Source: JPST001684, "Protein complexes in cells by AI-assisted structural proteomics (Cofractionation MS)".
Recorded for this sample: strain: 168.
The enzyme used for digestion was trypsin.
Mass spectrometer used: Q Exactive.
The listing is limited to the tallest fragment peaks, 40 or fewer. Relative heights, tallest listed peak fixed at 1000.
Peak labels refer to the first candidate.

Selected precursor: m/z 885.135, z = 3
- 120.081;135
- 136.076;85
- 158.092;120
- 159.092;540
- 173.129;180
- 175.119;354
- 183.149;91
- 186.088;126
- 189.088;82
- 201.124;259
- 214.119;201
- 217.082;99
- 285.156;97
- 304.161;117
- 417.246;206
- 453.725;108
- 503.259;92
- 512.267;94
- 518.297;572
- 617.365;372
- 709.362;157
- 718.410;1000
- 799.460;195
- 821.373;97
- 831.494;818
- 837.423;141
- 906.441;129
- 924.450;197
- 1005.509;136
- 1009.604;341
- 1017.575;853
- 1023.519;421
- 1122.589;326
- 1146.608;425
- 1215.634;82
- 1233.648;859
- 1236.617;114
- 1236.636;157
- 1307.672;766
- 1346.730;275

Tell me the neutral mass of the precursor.
2652.383 Da, the result of (m/z minus 1.00728) times 3.

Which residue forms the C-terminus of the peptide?
R = arginine.

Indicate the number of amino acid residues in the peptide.
26 residues in total.

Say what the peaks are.
y1 +R	175.12
y2 +E	304.16
y3 +I	417.25
y4 +T	518.30
y5 +V	617.37
y6 +T	718.41
y7 +L	831.49
y8 +W	1017.58
y9 +E	1146.61
y10 +S	1233.65
y11 +L	1346.73
b2 +TS	189.09
b8	709.36
b10 +GA	837.42
b11 +S	924.45
b12 +V	1023.52
b12^2	512.27
b13 +V	1122.59
b14 +N	1236.64
b15 +A	1307.67
y1-NH3	158.09
y10-H2O	1215.63
b11-H2O	906.44
b11-H2O^2	453.73
b12-H2O	1005.51
b12-H2O^2	503.26
int LS-CO	173.13
int NA	186.09
int LS	201.12
int VN	214.12
int SE	217.08
int VNA	285.16
immonium W	159.09

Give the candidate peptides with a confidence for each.
* TSGGLHGVGASVVNALSEWLTVTIER | 99%

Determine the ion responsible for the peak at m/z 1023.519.
At m/z 1023.519 the ion is b12, which denotes the first 12 residues (TSGGLHGVGASV), charge 1+.

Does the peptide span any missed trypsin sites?
No missed sites.